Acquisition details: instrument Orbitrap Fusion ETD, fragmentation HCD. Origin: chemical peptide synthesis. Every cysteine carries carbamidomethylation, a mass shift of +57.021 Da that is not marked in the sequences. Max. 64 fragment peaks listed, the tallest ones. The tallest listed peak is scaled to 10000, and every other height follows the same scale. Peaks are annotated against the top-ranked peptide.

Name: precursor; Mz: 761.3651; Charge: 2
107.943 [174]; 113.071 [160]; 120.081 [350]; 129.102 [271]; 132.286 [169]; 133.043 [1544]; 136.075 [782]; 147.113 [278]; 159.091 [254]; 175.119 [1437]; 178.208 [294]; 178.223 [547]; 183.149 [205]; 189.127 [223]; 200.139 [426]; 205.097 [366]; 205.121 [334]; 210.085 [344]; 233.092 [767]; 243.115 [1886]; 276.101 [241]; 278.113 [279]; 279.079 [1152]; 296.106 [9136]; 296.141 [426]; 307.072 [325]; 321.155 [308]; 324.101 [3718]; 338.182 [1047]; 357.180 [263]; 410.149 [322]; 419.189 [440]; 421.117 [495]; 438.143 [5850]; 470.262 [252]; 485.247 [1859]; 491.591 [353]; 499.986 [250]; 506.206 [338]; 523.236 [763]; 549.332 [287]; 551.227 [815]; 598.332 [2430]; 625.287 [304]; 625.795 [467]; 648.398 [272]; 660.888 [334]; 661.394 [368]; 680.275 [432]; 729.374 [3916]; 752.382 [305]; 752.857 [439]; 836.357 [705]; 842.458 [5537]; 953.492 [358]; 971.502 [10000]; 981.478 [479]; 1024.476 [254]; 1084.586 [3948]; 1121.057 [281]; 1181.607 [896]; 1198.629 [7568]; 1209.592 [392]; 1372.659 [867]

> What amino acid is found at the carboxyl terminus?
It is arginine (R).

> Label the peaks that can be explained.
175.119 = y1; 338.182 = y2; 485.247 = y3; 598.332 = y4; 729.374 = y5; 842.458 = y6; 971.502 = y7; 1084.586 = y8; 1198.629 = y9; 324.101 = b2; 438.143 = b3; 551.227 = b4; 680.275 = b5; 321.155 = y2-NH3; 953.492 = y7-H2O; 1181.607 = y9-NH3; 421.117 = b3-NH3; 133.043 = a1; 296.106 = a2; 410.149 = a3; 523.236 = a4; 752.857 = p-NH3 2+; 278.113 = internal-YN; 357.180 = internal-NIE; 470.262 = internal-NIEL; 120.081 = imm(F); 136.075 = imm(Y)

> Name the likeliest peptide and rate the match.
#1 CYNIELMLFYR (secure, 99%)